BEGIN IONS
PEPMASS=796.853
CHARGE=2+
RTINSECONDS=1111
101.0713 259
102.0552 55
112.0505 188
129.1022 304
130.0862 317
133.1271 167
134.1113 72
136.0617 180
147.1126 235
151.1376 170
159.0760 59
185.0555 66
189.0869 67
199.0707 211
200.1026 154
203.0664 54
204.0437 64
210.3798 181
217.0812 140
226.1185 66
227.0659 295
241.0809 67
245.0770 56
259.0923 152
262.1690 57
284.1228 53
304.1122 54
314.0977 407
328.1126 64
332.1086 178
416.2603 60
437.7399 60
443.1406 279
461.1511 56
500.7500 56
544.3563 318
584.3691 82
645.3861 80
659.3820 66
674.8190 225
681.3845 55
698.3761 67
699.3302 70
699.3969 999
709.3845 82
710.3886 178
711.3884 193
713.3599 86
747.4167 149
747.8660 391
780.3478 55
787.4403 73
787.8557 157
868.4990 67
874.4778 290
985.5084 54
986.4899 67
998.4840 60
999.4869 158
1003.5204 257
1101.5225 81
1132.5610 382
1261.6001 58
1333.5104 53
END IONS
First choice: [Acetyl]-SDSEEESQDRQLK 0.99
Modified residues: acetylation on the N-terminus | Calculated mass: 1591.6962 Da | Backbone bonds with an ion: 10 of 12 | Source protein: Ras-related protein Rab-28 (RAB28, P51157) | Location: 2-14 | Protein's organism: Homo sapiens | Observed mass: 1591.691 Da | Residues whose order the peaks leave open: S1-D2, R10-Q11
Peaks accounted for: 147.1126 is y1; 544.3563 is y4; 659.3820 is y5; 787.4403 is y6; 874.4778 is y7; 437.7399 is y7++; 1003.5204 is y8; 1132.5610 is y9; 1261.6001 is y10; 674.8190 is y11++; 245.0770 is b2; 332.1086 is b3; 461.1511 is b4; 1333.5104 is b11; 129.1022 is y1-H2O; 130.0862 is y1-NH3; 985.5084 is y8-H2O; 986.4899 is y8-NH3; 227.0659 is b2-H2O; 314.0977 is b3-H2O; 443.1406 is b4-H2O; 102.0552 is a1; 217.0812 is a2; 304.1122 is a3; 787.8557 is parent-H2O++; 185.0555 is int. DS-H2O; 203.0664 is int. DS; 241.0809 is int. EE-H2O; 259.0923 is int. EE; 101.0713 is imm. Q

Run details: Species sampled: Homo sapiens. Experimental condition: material: T lymphocyte nuclei; extract: TiO2 phosphopeptide enrichment; silac mix: resting vs IL-2 stimulated 5 min. The proteins had been digested by trypsin. Fragmentation was done with HCD.